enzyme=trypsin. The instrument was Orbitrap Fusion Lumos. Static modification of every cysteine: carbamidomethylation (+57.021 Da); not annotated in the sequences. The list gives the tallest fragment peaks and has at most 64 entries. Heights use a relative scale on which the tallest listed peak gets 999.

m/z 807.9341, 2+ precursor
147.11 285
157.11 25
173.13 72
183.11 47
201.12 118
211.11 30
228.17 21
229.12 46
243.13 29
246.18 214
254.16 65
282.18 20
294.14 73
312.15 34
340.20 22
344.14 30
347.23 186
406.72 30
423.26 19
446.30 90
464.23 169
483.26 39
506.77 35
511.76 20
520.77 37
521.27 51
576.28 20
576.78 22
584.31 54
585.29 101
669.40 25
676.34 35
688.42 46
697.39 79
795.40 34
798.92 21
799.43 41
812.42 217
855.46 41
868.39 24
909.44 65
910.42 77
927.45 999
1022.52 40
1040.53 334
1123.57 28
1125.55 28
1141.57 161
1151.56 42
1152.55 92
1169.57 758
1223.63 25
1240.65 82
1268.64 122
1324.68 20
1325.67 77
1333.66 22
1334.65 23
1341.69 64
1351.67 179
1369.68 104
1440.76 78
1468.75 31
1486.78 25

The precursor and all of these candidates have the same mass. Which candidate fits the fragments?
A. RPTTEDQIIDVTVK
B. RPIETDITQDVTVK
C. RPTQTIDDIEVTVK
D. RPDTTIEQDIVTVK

C
Matching b and y ions: 10 for A, 10 for B, 20 for C and 10 for D.

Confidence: secure
Ions assigned: 147.11 y1+; 173.13 int VT-CO; 183.11 int VT-H2O; 201.12 int VT; 228.17 y2-H2O+; 229.12 int ID; 243.13 int IE; 246.18 y2+; 254.16 b2+; 344.14 int IDD; 347.23 y3+; 406.72 b7++; 446.30 y4+; 464.23 b8++; 483.26 b4+; 511.76 b9-H2O++; 520.77 b9++; 576.28 b10-H2O++; 576.78 b10-NH3++; 584.31 b5+; 585.29 b10++; 669.40 a6+; 676.34 b12-H2O++; 688.42 y6+; 697.39 b6+; 795.40 b7-NH3+; 799.43 precursor-NH3++; 812.42 b7+; 909.44 b8-H2O+; 910.42 b8-NH3+; 927.45 b8+; 1022.52 b9-H2O+; 1040.53 b9+; 1141.57 a10+; 1151.56 b10-H2O+; 1152.55 b10-NH3+; 1169.57 b10+; 1240.65 a11+; 1268.64 b11+; 1341.69 a12+; 1351.67 b12-H2O+; 1369.68 b12+; 1440.76 y13-H2O+; 1468.75 b13+